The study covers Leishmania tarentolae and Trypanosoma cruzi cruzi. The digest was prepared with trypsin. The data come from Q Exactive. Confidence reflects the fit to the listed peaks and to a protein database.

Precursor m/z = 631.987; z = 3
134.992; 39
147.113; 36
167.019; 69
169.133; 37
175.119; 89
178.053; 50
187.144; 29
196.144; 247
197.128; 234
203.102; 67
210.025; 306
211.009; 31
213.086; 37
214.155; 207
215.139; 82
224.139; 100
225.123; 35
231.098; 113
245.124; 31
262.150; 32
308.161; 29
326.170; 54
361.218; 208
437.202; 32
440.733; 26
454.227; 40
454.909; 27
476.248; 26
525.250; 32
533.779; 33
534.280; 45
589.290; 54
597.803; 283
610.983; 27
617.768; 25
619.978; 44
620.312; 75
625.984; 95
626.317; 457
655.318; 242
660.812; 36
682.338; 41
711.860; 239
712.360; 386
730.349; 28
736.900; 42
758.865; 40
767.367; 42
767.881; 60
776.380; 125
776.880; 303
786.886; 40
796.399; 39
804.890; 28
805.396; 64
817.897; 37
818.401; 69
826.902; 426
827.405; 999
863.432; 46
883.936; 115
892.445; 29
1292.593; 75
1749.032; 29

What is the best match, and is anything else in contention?
QITEIDQWTRFDVSR
Conf.: very strong, 99%

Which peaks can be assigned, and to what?
y1 = 175.119, y2 = 262.150, y3 = 361.218, y4 = 476.248, y7++ = 440.733, y8++ = 533.779, y9++ = 597.803, y10++ = 655.318, y11++ = 711.860, y12++ = 776.380, y13++ = 826.902, b12++ = 767.367, y2-NH3 = 245.124, y7-NH3 = 863.432, y9-NH3++ = 589.290, y10-NH3 = 1292.593, y13-H2O++ = 817.897, y13-NH3++ = 818.401, b2-H2O = 224.139, b2-NH3 = 225.123, b3-NH3 = 326.170, b4-H2O = 454.227, b6-H2O = 682.338, b12-NH3++ = 758.865, a2 = 214.155, parent-H2O+++ = 625.984, parent-NH3+++ = 626.317, internal IT-CO = 187.144, internal IT-H2O = 197.128, internal TE-CO = 203.102, internal TE-H2O = 213.086, internal IT = 215.139, internal TE = 231.098, y11++ isotope = 712.360

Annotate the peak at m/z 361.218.
The ion y3 gives the peak at m/z 361.218; it corresponds to the last 3 residues (VSR), charge 1+.

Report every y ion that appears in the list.
y1, y2, y3, y4, y7, y8, y9, y10, y11, y12 and y13.